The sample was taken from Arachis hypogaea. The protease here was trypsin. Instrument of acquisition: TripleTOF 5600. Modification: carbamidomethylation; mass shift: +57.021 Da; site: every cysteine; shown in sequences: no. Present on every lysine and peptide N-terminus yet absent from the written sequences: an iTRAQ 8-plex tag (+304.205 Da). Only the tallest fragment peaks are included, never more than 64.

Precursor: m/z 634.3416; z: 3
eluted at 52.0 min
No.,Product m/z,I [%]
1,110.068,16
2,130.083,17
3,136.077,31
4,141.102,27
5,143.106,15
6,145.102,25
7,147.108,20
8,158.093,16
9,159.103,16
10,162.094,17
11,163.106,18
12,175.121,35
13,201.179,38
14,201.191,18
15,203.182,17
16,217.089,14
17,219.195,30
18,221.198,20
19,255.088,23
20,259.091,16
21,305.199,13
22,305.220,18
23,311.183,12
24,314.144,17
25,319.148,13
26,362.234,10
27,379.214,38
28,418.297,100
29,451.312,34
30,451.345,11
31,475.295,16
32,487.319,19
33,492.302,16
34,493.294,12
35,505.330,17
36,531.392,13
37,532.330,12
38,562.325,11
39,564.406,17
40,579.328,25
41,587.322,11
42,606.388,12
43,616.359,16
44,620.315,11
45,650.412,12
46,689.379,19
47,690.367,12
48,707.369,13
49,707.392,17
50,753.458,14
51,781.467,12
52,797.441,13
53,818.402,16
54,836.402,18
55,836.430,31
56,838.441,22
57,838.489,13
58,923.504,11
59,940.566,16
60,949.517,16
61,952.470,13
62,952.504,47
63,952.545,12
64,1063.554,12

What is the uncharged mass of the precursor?
The value is 1900.003 Da, the product of (m/z − 1.00728) and 3.

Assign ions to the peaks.
y1 at 175.121, y3 at 379.214, y4 at 492.302, y5 at 579.328, y6 at 707.392, y7 at 836.430, y8 at 949.517, y9 at 1063.554, b1 at 418.297, b2 at 505.330, b6 at 952.504, y1-NH3 at 158.093, y6-H2O at 689.379, y6-NH3 at 690.367, y7-H2O at 818.402, b2-H2O at 487.319, b3-H2O at 616.359, a3 at 606.388

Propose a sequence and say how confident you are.
ISEFGNLEQSLGFR
Probability: 99%

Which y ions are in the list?
y1, y3, y4, y5, y6, y7, y8 and y9.